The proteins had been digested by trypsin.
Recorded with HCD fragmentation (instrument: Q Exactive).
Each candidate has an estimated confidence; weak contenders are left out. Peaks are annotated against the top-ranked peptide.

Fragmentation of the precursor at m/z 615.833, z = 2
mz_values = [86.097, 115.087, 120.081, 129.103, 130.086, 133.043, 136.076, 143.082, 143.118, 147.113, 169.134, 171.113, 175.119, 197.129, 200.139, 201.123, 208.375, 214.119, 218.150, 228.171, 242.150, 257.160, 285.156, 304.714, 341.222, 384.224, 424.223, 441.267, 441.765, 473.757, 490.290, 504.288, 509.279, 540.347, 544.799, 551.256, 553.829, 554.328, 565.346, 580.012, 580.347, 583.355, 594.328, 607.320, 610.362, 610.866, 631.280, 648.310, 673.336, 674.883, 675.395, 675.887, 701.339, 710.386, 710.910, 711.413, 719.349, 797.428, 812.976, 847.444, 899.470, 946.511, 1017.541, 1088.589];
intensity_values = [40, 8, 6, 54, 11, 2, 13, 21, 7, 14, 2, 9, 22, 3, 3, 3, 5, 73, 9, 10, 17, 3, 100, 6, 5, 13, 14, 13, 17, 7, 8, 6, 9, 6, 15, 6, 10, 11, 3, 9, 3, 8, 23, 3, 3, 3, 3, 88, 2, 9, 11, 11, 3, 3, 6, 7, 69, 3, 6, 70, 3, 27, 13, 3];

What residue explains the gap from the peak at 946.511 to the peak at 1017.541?
Between the peaks lies a gap of 71.030, matching alanine (A), for which the residue mass is 71.037.

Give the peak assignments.
175.119: y1 +R
551.256: y5
648.310: y6 +P
719.349: y7 +A
847.444: y8 +K
424.223: y8^2
946.511: y9 +V
473.757: y9^2
1017.541: y10 +A
509.279: y10^2
1088.589: y11 +A
544.799: y11^2
143.082: b1 +(+43.01)-V
214.119: b2 +A
285.156: b3 +A
384.224: b4 +V
583.355: b6 +KA
631.280: y6-NH3
701.339: y7-H2O
565.346: b6-H2O
115.087: a1
257.160: a3
607.320: precursor-NH3^2
143.118: internal AV-CO
171.113: internal AV
200.139: internal KA
228.171: internal VK
242.150: internal AAV
120.081: imm(F)

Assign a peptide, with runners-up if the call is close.
  (+43.01)-VAAVKAPGFGDR (confidence 0.85)
  another sequence or form (confidence 0.15)